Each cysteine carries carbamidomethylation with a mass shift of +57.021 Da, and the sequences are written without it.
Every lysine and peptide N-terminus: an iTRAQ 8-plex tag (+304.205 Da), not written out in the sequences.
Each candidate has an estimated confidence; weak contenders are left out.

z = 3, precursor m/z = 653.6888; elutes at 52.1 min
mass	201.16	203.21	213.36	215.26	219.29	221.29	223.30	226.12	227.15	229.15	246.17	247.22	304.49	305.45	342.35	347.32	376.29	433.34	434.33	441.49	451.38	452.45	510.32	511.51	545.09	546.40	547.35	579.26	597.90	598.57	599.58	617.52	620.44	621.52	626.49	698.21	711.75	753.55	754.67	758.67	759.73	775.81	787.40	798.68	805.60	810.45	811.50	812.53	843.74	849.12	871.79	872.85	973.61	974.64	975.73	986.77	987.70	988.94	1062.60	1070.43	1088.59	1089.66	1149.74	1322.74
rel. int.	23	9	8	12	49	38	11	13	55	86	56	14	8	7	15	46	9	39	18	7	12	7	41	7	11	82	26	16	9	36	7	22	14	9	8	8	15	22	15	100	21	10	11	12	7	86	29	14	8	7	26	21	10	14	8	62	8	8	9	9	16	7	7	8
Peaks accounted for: {"y2": 246.17, "y3": 347.32, "b1": 433.34, "y4": 510.32, "y4 iso1": 511.51, "y9^2": 545.09, "b2": 546.40, "b2 iso1": 547.35, "a3": 617.52, "y5-18": 620.44, "y6": 753.55, "b4": 758.67, "b4 iso1": 759.73, "y7": 810.45, "y7 iso1": 811.50, "a5": 843.74, "b5": 871.79, "y8": 973.61, "b6": 986.77, "b6 iso1": 987.70, "y9": 1088.59, "y9 iso1": 1089.66, "b7": 1149.74}
Leading candidate: QLVLIDYGDQYTAR
Confidence: near certain
Modified residues: only the fixed ones
Mass error: +1.5 ppm
Bonds covered: 10 of 13
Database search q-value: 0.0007

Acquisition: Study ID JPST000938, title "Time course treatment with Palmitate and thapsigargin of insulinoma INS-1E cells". Taxon: Rattus rattus. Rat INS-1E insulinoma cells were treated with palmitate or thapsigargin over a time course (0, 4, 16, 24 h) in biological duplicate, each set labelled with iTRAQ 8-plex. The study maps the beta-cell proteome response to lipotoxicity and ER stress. Conditions of this sample: material: INS-1E insulinoma cells; strain: INS-1E. enzyme=trypsin. Which instrument and fragmentation? LTQ Orbitrap Velos and CID. Expect fragment mass errors of up to 0.5 m/z.